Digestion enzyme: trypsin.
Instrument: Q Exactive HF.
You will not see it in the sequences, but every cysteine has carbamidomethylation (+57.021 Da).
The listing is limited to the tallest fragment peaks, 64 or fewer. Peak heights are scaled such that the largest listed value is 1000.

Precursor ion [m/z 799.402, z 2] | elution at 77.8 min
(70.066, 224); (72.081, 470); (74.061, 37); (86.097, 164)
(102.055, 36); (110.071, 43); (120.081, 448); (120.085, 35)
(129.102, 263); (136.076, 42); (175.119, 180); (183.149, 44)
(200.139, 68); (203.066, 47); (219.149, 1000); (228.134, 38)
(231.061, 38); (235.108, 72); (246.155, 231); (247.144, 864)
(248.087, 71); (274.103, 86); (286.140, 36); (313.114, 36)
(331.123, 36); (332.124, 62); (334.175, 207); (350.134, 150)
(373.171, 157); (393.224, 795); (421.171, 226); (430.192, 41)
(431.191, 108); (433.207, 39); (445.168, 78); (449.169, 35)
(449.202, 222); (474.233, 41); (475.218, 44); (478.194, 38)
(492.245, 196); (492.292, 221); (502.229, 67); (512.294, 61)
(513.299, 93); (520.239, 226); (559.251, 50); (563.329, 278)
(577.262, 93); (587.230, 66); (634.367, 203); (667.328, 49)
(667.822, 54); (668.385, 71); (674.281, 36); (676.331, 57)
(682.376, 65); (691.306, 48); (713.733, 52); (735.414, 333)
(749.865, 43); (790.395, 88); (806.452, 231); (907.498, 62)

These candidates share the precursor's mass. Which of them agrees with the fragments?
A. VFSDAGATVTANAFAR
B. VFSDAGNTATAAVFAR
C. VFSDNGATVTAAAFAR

B - VFSDAGNTATAAVFAR.

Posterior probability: 0.99
Peaks accounted for:
m/z 72.081: V immonium
m/z 74.061: T immonium
m/z 120.081: F immonium
m/z 175.119: y1
m/z 203.066: SD internal
m/z 219.149: a2
m/z 235.108: FS internal
m/z 246.155: y2
m/z 247.144: b2
m/z 274.103: SDA internal
m/z 331.123: SDAG internal
m/z 332.124: FSD-H2O internal
m/z 334.175: b3
m/z 350.134: FSD internal
m/z 393.224: y3
m/z 421.171: FSDA internal
m/z 431.191: b4-H2O
m/z 449.202: b4
m/z 492.245: a5
m/z 492.292: y4
m/z 502.229: b5-H2O
m/z 520.239: b5
m/z 559.251: b6-H2O
m/z 563.329: y5
m/z 577.262: b6
m/z 634.367: y6
m/z 667.328: y14-H2O++
m/z 667.822: y14-NH3++
m/z 674.281: b7-NH3
m/z 676.331: y14++
m/z 691.306: b7
m/z 735.414: y7
m/z 749.865: y15++
m/z 790.395: precursor-H2O++
m/z 806.452: y8
m/z 907.498: y9